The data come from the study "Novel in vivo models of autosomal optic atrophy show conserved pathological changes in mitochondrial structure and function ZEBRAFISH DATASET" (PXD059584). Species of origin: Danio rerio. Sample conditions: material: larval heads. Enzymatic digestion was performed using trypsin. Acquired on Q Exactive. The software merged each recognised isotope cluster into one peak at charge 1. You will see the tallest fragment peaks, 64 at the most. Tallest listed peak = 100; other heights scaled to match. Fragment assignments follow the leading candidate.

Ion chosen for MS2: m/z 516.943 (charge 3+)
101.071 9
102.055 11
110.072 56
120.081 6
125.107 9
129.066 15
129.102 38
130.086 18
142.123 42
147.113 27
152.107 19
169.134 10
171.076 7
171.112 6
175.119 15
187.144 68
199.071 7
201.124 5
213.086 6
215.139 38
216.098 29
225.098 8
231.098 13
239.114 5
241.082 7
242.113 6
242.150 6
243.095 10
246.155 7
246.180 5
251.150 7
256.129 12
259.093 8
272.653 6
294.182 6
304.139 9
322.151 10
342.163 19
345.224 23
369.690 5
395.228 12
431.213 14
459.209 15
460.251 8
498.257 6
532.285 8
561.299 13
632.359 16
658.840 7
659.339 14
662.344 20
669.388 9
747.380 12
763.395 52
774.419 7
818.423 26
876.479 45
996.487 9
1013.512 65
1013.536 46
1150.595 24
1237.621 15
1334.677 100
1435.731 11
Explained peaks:
- Imm-H, 110.07
- int(VA), 171.11
- y1, 175.12
- a2, 187.14
- b2, 215.14
- int(SH), 225.10
- y2, 246.16
- int(HL), 251.15
- b3-H2O, 294.18
- int(PSH-H2O), 304.14
- int(PSH), 322.15
- y3, 345.22
- int(PSHH), 459.21
- y4, 460.25
- y5, 561.30
- y12-H2O++, 658.84
- y6, 662.34
- y7, 763.40
- y8, 876.48
- y9, 1013.54
- y10, 1150.60
- y11, 1237.62
- y12, 1334.68
- y13, 1435.73
Candidate: LTPSHHLTTTDVAR
Match confidence: 99%
Elemental formula: C66H109N21O22 | Monoisotopic mass: 1547.8056 Da | Matched intensity: 52% | Bond coverage: 13 of 13 | Neutral mass: 1547.807 Da | Order not shown by the fragments: none